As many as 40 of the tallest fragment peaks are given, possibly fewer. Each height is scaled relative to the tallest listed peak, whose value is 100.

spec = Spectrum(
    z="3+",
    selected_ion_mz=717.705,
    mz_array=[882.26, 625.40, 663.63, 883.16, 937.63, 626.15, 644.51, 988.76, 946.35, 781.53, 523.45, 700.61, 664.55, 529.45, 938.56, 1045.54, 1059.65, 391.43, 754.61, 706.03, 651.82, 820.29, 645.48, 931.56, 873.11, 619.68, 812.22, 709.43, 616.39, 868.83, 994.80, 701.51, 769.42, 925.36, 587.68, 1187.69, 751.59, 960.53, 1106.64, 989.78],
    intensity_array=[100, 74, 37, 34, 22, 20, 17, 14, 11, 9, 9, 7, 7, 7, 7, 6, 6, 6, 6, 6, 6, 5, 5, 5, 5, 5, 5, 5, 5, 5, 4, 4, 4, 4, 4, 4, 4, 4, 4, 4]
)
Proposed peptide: YPQPQHIIEYTHDLIQR
Posterior probability: 0.99
Modified residues: none
Molecular formula: C98H147N27O28
Intensity explained: 50%
Backbone bonds with an ion: 10 of 16
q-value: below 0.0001
Measured neutral mass: 2150.093 Da
Peak assignments: 882.26 [y14(2+)], 663.63 [y16(3+)], 644.51 [y5 or y10(2+)], 988.76 [b16(2+)], 946.35 [y15(2+)], 781.53 [y6], 523.45 [y8(2+)], 529.45 [y4], 1045.54 [y8], 391.43 [y6(2+)], 754.61 [b12(2+)], 812.22 [b13(2+)], 994.80 [y16(2+)], 769.42 [y12(2+)], 751.59 [b6], 960.53 [b8-NH3], 1106.64 [b9]

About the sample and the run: The study's record names Bathymodiolus thermophilus and Bathymodiolus azoricus. Sample conditions: material: gill tissue. Cleavage enzyme: trypsin. Fragment masses are of low resolution, good to about 0.5 m/z.